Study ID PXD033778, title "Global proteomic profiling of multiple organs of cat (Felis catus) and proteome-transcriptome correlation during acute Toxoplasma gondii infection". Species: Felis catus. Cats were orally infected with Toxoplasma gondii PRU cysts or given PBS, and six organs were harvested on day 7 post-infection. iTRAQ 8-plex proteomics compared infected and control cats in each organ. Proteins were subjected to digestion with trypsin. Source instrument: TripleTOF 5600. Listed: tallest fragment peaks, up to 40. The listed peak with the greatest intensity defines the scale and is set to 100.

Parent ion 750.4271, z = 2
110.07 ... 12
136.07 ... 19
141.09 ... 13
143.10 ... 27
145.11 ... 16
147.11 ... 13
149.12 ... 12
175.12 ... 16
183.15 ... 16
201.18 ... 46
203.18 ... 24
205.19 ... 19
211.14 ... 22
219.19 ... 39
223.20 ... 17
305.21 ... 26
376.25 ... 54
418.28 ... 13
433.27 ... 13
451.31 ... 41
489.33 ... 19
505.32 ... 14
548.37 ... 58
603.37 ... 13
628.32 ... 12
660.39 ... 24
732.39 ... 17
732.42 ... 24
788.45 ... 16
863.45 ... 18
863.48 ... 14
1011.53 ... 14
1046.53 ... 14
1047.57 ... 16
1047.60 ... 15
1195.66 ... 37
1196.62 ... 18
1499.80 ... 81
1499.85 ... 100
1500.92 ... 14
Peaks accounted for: 305.21 -> whole tag, 376.25 -> b1, 451.31 -> y1, 489.33 -> b2, 603.37 -> b3, 732.42 -> b4, 863.45 -> b5, 1011.53 -> y5
Call: [iTRAQ8plex]-ALNEMWK[iTRAQ8plex] (near certain, 99%)
Mods: an iTRAQ 8-plex tag on the N-terminus and an iTRAQ 8-plex tag on K7
Elemental formula: C54[13C]14H110N16[15N]2O17S
Theoretical neutral mass: 1498.8427 Da
Explained intensity: 21%
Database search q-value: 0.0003
Precursor neutral mass: 1498.840 Da